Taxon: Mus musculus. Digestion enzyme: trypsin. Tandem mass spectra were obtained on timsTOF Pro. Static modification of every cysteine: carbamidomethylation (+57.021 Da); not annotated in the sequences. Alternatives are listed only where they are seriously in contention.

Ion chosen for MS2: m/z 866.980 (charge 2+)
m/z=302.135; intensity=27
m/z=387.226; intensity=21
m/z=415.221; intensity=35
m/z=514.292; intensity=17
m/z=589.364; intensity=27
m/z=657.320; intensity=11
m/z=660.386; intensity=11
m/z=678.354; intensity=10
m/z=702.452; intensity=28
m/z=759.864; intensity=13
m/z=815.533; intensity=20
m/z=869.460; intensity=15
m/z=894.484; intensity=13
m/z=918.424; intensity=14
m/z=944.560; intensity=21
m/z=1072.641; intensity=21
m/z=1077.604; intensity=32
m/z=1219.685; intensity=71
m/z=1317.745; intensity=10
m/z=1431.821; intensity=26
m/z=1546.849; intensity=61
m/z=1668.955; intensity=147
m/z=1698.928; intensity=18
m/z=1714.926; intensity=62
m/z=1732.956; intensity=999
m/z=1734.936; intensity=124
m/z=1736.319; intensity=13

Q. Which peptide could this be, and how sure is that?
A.
1. SVDLVM[+15.9949]QELINTVKK [near certain, 99%]

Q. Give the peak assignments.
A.
| m/z | ion |
|---|---|
| 302.135 | b3 |
| 387.226 | a4 |
| 415.221 | b4 |
| 514.292 | b5 |
| 589.364 | y5 |
| 702.452 | y6 |
| 815.533 | y7 |
| 918.424 | b8 |
| 944.560 | y8 |
| 1072.641 | y9 |
| 1219.685 | y10 |
| 1431.821 | y12 |
| 1546.849 | y13 |
| 1732.956 | p |